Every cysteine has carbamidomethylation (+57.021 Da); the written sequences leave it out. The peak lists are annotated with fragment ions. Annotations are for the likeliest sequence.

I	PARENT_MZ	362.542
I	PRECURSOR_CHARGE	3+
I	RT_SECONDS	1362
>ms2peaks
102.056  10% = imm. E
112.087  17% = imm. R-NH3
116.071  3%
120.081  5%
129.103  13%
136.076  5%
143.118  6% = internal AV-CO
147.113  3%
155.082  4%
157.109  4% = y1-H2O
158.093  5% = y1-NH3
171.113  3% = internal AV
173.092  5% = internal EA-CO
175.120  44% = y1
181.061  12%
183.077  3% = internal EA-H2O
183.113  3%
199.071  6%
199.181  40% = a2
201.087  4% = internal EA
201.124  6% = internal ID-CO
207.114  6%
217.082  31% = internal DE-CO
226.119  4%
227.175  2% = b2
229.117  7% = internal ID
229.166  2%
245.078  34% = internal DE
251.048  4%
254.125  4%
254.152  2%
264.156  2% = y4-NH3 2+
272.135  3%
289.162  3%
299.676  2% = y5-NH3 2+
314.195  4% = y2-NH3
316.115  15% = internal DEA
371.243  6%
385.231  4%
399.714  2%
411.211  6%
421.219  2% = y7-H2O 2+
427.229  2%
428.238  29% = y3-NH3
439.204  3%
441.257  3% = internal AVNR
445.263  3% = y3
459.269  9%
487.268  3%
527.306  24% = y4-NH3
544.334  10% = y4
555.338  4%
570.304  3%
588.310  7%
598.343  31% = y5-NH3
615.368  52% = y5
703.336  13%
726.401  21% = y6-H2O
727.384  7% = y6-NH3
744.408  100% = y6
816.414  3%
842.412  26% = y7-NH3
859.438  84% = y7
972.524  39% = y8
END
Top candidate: LIDEAVNRR
Match probability: 99%
Modified residues: none
Calculated mass: 1084.5989 Da
Cleavages seen: 7 of 8
Neutral mass: 1084.604 Da
Residues the ladder does not order: N7-R8

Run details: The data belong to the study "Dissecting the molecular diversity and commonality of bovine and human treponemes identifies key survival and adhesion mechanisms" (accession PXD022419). The sample: material: cell pellet. The digestion used trypsin. Recorded on Q Exactive.